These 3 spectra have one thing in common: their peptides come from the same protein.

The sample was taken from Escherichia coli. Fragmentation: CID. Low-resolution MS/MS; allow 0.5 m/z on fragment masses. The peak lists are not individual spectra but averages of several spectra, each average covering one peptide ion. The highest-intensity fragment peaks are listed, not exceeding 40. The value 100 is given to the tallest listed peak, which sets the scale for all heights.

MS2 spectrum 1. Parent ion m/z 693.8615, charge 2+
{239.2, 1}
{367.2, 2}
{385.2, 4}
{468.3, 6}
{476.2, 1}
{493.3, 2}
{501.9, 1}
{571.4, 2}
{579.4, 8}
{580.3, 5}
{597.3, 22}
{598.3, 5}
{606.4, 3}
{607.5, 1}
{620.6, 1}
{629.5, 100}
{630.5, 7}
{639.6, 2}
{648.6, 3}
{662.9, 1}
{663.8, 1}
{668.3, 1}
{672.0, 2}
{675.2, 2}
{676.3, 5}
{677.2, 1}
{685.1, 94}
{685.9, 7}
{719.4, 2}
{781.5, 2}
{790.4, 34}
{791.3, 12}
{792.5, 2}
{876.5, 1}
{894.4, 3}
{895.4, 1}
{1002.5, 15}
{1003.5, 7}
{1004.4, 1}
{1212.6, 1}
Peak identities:
mz,ion
493.3,y4
606.4,y5
790.4,y7
1002.5,y9
629.5,y11^2
385.2,b3
597.3,b5
668.3,b6
894.4,b8
1212.6,b11
367.2,b3-H2O
579.4,b5-H2O
876.5,b8-H2O
685.1,p-H2O^2
598.3,b5+i
607.5,y5+i
791.3,y7+i
895.4,b8+i
1003.5,y9+i
Best hit: EVRPDAIIC(+57.02)TGR [99%]

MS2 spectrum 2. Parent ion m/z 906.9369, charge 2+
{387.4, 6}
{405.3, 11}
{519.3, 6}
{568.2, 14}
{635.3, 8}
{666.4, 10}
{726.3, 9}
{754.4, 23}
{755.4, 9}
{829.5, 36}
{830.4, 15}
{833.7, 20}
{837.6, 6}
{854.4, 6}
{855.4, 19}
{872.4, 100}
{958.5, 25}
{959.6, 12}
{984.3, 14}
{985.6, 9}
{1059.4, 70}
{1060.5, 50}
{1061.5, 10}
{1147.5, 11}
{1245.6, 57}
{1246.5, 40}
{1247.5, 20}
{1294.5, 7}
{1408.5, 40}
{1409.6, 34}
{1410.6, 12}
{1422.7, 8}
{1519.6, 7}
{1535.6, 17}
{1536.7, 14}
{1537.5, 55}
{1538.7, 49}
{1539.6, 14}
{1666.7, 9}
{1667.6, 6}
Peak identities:
mz,ion
519.3,y4
666.4,y5
829.5,y6
958.5,y7
1059.4,y8
1245.6,y9
1408.5,y10
1537.5,y11
405.3,b3
568.2,b4
754.4,b5
855.4,b6
984.3,b7
1147.5,b8
1294.5,b9
1422.7,b10
1535.6,b11
1666.7,b12
1519.6,y11-H2O
387.4,b3-H2O
837.6,b6-H2O
726.3,a5
833.7,y12^2 or b12^2
755.4,b5+i
830.4,y6+i
959.6,y7+i
1060.5,y8+i
1246.5,y9+i
1409.6,y10+i
1536.7,b11+i
1538.7,y11+i
1667.6,b12+i
Best hit: FKEYWTEYFQIMK [99%]

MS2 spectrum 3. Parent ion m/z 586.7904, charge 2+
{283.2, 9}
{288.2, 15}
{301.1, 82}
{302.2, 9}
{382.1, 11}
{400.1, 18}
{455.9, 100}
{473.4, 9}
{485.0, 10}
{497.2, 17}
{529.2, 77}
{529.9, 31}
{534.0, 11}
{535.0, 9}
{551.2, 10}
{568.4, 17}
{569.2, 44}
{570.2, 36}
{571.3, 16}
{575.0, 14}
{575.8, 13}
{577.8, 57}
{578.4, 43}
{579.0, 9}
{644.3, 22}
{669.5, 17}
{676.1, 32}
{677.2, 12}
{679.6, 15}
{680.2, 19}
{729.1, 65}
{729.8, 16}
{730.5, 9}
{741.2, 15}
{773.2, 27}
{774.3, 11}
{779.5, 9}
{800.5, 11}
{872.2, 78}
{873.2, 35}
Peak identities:
mz,ion
301.1,y3
497.2,y5
644.3,y6
455.9,y8^2
676.1,b5
773.2,b6
872.2,b7
382.1,y4-H2O or b3-H2O
400.1,b3 or y4
529.2,y9^2 or b4
577.8,p-H2O^2
677.2,b5+i
774.3,b6+i
873.2,b7+i
Best hit: DFHEFPVPGK [99%]

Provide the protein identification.
NADP-dependent malic enzyme (maeB, P76558).

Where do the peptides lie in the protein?
DFHEFPVPGK (11-20), EVRPDAIICTGR (300-311), FKEYWTEYFQIMK (507-519).

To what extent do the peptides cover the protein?
35 of 759 residues; coverage 5%.